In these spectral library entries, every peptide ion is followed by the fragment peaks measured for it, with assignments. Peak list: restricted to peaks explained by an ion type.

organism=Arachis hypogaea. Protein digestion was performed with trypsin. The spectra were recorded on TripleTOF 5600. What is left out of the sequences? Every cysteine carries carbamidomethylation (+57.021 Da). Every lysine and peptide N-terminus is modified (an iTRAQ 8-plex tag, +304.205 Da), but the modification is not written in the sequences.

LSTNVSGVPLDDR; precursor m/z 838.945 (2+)
175.117 15 y1
290.147 27 y2
418.290 14 b1
598.285 4 y5-NH3
615.312 9 y5
819.474 6 b5
830.462 5 precursor-NH3(2+)
858.418 4 y8
1062.594 5 b8
1071.563 4 y10
1259.626 10 y12
1387.777 4 b11
1676.905 100 precursor
Posterior probability: 99%

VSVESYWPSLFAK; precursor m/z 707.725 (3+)
185.089 32 internal PS
280.164 26 internal PSL-H2O
298.173 15 internal PSL
376.288 9 a1
404.280 100 b1
451.310 63 y1
473.309 19 b2-H2O
491.302 43 b2
522.350 63 y2
562.385 15 a3
572.364 19 b3-H2O
590.370 30 b3
669.419 55 y3
719.428 65 b4
782.502 13 y4
788.449 76 b5-H2O
806.453 61 b5
869.537 25 y5
951.511 42 b6-H2O
966.596 71 y6
969.507 48 b6
1155.596 19 b7
Posterior probability: 99%